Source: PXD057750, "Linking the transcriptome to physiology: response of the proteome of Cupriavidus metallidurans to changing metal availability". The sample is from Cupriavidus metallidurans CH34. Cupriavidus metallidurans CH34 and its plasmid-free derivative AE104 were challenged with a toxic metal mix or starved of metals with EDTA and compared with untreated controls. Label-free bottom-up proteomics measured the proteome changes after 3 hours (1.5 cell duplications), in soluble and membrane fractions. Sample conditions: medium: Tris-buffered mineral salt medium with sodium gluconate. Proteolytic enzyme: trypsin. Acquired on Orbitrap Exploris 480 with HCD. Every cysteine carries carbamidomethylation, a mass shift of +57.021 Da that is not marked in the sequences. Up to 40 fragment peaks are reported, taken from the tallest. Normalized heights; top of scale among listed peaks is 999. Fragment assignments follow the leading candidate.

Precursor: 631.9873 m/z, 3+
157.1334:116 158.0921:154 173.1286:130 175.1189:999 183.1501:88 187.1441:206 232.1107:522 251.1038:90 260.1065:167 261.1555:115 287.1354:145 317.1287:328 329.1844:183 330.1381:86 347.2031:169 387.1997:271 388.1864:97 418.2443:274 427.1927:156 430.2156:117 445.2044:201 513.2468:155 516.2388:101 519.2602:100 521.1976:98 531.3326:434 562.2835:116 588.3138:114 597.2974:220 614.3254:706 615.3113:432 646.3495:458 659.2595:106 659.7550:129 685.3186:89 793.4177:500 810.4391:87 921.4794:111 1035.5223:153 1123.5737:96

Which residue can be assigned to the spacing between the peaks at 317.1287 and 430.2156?
Observed 113.0869, residue mass 113.0841, matched to leucine or isoleucine (L/I).

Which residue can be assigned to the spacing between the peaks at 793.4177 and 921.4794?
For a gap of 128.0617, the match is glutamine (Q), with residue mass 128.0586.

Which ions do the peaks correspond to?
175.1189 -> y1, 347.2031 -> y3, 418.2443 -> y4, 531.3326 -> y5, 646.3495 -> y6, 793.4177 -> y7, 921.4794 -> y8, 1035.5223 -> y9, 260.1065 -> b2, 317.1287 -> b3, 430.2156 -> b4, 158.0921 -> y1-NH3, 513.2468 -> b5-H2O, 232.1107 -> a2, 329.1844 -> internal-LSQ, 330.1381 -> internal-SQN

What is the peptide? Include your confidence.
CVGITLSQNQFDLATAR [firm]

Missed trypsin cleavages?
There are none.

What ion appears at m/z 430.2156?
The annotation at m/z 430.2156 is b4, which stands for the first 4 residues (CVGI), charge 1+.

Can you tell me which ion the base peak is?
The signal at m/z 175.1189 corresponds to y1, namely the last residue (R), charge 1+.